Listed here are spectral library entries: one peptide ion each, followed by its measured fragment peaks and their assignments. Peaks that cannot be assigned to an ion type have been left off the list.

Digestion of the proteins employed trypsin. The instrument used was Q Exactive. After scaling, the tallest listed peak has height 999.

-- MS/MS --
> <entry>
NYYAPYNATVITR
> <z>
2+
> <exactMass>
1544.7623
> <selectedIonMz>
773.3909
#m/z,Relative intensity,annotation
1268.661,287,y11
1105.605,389,y10
1034.564,999,y9
1017.538,26,y9-17
757.413,14,y7-17
660.403,59,y6
589.366,44,y5
547.253,20,internal PYNAT
517.789,15,y9^2+
512.213,11,b4
488.319,24,y4
446.204,44,internal APYN
441.177,374,b3
424.151,67,b3-17
423.167,68,b3-18
389.250,26,y3
375.167,68,internal PYN
349.152,11,internal YNA
278.114,272,b2
276.166,15,y2
261.124,49,internal PY
261.089,20,b2-17
259.141,12,y2-17
250.119,619,a2
233.129,80,internal PY-28
175.119,57,y1
136.076,643,Imm-Y
Est. probability: 0.99

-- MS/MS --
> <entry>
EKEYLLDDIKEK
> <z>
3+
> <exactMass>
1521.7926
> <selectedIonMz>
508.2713
#m/z,Relative intensity,annotation
860.470,145,y7
747.386,300,y6
729.380,23,y6-18
663.330,51,b5
645.322,125,b5-18
632.364,107,y5
550.249,47,b4
534.294,15,internal KEYL
532.238,162,b4-18
517.335,204,y4
421.207,15,internal KEY
404.249,217,y3
403.194,18,internal KEY-18
387.186,64,b3
386.240,30,y3-18
371.230,77,internal IKE
369.176,101,b3-18
353.216,50,internal IKE-18
344.144,111,internal LDD
316.683,28,y5^2+
293.112,94,internal EY
276.154,144,y2
275.102,38,internal EY-18
265.117,152,internal EY-28
258.144,175,b2
242.185,48,internal IK
241.115,16,b2-17
240.134,323,b2-18
231.061,17,internal DD
229.117,51,internal LD
201.123,81,internal LD-28
185.092,70,b3-18^2+
147.112,68,y1
136.075,289,Imm-Y
130.086,121,y1-17
129.102,999,y1-18
102.055,67,a1
Est. probability: 0.99

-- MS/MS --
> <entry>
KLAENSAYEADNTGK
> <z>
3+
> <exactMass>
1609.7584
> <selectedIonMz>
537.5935
#m/z,Relative intensity,annotation
897.390,44,y8
734.329,114,y7
714.378,67,b7
697.342,27,b7-17
643.343,26,b6
605.285,138,y6
539.269,70,b10^2+
419.224,38,y4
305.181,81,y3
204.134,95,y2
147.112,53,y1
136.075,999,Imm-Y
130.086,24,y1-17
129.102,173,y1-18
102.055,157,Imm-E
Est. probability: 0.99